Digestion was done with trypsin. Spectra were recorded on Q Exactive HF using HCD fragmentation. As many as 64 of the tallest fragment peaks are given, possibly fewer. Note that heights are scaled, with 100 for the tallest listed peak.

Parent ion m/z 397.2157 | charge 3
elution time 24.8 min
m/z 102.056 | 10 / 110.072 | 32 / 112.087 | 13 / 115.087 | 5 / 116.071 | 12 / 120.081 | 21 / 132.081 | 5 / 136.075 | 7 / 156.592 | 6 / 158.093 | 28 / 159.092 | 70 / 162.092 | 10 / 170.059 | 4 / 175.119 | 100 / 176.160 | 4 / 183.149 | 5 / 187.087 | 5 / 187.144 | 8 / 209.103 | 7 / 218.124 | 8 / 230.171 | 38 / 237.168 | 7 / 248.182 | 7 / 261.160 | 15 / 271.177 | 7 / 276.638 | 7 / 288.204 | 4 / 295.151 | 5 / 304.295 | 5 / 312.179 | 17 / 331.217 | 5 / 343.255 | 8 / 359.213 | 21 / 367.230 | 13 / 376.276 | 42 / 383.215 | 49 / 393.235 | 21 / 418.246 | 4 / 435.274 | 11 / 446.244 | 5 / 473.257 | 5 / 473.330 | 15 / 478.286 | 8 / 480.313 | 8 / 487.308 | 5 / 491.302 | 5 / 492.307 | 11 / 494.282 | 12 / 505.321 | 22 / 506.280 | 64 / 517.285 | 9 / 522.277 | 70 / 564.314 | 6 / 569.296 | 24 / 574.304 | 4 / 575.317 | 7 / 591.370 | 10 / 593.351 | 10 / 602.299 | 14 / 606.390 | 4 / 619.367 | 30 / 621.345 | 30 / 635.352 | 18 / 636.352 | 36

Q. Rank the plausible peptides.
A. (+229.16)-YEVWAHR - 0.99

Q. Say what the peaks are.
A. y1 = 175.119, imm(W) = 159.092, b2 = 522.277, y3 = 383.215, cleaved tag = 230.171, imm(H) = 110.072, b3 = 621.345, y1-NH3 = 158.093, y4 = 569.296, b1 = 393.235, y2 = 312.179, imm(R-NH3) = 112.087, a2 = 494.282, a3 = 593.351, imm(E) = 102.056, AH internal = 209.103, y4-NH3²⁺ = 276.638, imm(Y) = 136.075, y2²⁺ = 156.592, y2-NH3 = 295.151